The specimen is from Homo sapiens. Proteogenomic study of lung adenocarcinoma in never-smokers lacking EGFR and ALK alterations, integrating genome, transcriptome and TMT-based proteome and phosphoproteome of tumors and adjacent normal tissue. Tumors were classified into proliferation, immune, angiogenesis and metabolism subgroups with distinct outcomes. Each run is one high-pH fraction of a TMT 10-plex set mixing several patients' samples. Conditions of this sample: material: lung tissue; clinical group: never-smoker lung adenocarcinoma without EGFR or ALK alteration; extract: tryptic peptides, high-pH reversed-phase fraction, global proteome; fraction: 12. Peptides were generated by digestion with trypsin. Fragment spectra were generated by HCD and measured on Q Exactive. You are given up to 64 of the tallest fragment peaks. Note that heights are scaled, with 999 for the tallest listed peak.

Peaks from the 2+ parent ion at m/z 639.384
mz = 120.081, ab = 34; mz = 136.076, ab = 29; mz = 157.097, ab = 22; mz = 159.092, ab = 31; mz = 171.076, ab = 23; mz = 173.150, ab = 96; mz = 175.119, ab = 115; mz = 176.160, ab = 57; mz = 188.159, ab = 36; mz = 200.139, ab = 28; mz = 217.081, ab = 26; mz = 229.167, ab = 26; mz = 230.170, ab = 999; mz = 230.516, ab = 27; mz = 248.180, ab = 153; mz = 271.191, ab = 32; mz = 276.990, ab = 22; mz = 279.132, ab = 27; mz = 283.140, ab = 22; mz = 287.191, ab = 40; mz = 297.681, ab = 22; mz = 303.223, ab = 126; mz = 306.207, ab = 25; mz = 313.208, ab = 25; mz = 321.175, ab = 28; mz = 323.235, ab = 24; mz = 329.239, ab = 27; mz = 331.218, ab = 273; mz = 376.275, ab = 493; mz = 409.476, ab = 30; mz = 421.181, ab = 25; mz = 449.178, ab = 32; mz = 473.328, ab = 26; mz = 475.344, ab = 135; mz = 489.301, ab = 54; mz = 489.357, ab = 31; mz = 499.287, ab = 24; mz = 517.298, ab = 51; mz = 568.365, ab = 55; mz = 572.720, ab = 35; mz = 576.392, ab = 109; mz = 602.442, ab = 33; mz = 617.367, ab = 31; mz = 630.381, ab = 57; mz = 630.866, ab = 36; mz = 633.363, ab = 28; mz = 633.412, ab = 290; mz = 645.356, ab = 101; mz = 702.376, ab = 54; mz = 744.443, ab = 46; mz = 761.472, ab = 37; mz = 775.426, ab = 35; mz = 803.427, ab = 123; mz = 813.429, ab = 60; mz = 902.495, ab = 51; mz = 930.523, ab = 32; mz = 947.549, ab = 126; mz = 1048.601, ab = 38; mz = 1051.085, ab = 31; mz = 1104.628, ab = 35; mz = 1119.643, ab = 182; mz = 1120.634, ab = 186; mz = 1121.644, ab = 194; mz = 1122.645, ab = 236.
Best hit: [TMT6plex]-TWQGTVK[TMT6plex] (0.99)
Modifications: a TMT 6/10/11-plex tag on the N-terminus and a TMT 6/10/11-plex tag on K7 | Molecular formula: C53[13C]8H98N12[15N]2O15 | Matched intensity: 60% | Protein's organism: Homo sapiens | Precursor neutral mass: 1276.753 Da | Order not fixed by the main ion series: none
Identified fragments: imm. W = 159.092, tag ion = 230.170, a1 = 303.223, b1 = 331.218, y1 = 376.275, y2 = 475.344, a2 = 489.301, b2-H2O = 499.287, b2 = 517.298, y3 = 576.392, a3 = 617.367, p-H2O^2+ = 630.381, p-NH3^2+ = 630.866, y4 = 633.412, b3 = 645.356, b4 = 702.376, y5-NH3 = 744.443, y5 = 761.472, a5 = 775.426, b5 = 803.427, b6 = 902.495, y6-NH3 = 930.523, y6 = 947.549